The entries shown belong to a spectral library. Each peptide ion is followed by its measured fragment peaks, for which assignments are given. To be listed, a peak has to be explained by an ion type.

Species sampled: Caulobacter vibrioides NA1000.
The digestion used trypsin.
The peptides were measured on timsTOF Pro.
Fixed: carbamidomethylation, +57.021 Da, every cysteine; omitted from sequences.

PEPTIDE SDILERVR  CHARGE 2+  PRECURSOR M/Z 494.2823
288.1559, 21 "a3";
413.2611, 26 "y3-NH3";
450.7684, 25 "y7++";
485.2738, 35 "p-H2O++";
542.3045, 82 "y4-NH3";
559.3275, 46 "y4";
655.3869, 96 "y5-NH3";
672.4082, 17 "y5";
714.3868, 28 "b6";
768.4709, 25 "y6-NH3";
785.4989, 153 "y6";
987.5576, 1000 "p"
Certainty: 0.99

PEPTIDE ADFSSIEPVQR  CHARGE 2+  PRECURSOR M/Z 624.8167
403.1662, 117 "b4-H2O";
421.1718, 113 "b4";
490.1945, 170 "b5-H2O";
499.2976, 1000 "y4";
603.2756, 101 "b6-H2O";
628.3388, 906 "y5";
741.4218, 587 "y6";
828.4598, 689 "y7";
915.4872, 644 "y8"
Certainty: 0.99

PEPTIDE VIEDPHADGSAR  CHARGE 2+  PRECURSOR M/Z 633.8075
342.1978, 10 "b3";
357.1692, 93 "y7++";
358.1596, 18 "int. IED";
390.2088, 97 "y4";
463.2110, 45 "y9++";
505.2364, 92 "y5";
518.7280, 19 "y10-H2O++";
565.2345, 16 "int. PHADGS";
576.2731, 235 "y6";
691.3389, 37 "b6";
713.3326, 274 "y7";
762.3744, 15 "b7";
792.3729, 46 "y8-H2O";
793.3604, 15 "y8-NH3";
810.3845, 788 "y8";
877.4068, 14 "b8";
925.4106, 49 "y9";
1054.4542, 428 "y10";
1167.5416, 111 "y11";
1266.6040, 1000 "p"
Certainty: 0.99

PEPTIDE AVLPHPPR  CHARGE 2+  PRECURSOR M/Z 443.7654
302.1697, 36 "y5++";
352.1999, 125 "y3-NH3";
369.2236, 618 "y3";
381.2502, 28 "b4";
506.2824, 188 "y4";
603.3370, 1000 "y5";
716.4212, 133 "y6"
Certainty: 0.98